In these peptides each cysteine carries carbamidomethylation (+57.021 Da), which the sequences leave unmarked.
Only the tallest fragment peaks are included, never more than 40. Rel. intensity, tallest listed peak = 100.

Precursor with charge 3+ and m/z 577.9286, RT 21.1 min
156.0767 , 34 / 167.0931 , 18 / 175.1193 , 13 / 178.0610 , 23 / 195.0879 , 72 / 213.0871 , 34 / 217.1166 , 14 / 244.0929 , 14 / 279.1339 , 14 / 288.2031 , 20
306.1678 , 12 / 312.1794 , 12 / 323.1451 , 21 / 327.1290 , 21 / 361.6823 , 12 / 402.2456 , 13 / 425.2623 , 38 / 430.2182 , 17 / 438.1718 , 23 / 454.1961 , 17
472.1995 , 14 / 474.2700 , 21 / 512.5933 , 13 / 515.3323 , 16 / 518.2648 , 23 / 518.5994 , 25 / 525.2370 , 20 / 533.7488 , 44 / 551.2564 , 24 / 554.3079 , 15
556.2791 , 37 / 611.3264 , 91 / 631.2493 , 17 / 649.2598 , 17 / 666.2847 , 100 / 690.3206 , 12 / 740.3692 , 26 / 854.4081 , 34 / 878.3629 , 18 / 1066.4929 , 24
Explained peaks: 156.0767 -> y1 +H, 312.1794 -> y2 +R, 425.2623 -> y3 +L, 554.3079 -> y4 +E, 611.3264 -> y5 +G, 306.1678 -> y5++, 740.3692 -> y6 +E, 854.4081 -> y7 +N, 1066.4929 -> y9 +PD, 533.7488 -> y9++, 195.0879 -> b2 +GH, 323.1451 -> b3 +Q, 438.1718 -> b4 +D, 551.2564 -> b5 +L, 666.2847 -> b6 +D, 878.3629 -> b8 +PD, 361.6823 -> y6-H2O++, 525.2370 -> y9-NH3++, 649.2598 -> b6-NH3, 167.0931 -> a2, 213.0871 -> DP internal, 244.0929 -> QD internal, 327.1290 -> PDN internal
Likeliest peptide: GHQDLDPDNEGELRH
How sure: almost certain
Lower-ranked matches: none close
Modifications: none
Elemental formula: C70H106N24O28
Error: +1.8 ppm
Explained intensity: 70%
Species: Homo sapiens
Neutral mass: 1730.764 Da
Residues the ladder does not order: G1-H2, P7-D8

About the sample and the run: Species of origin: Homo sapiens. MS/MS fragmentation: HCD.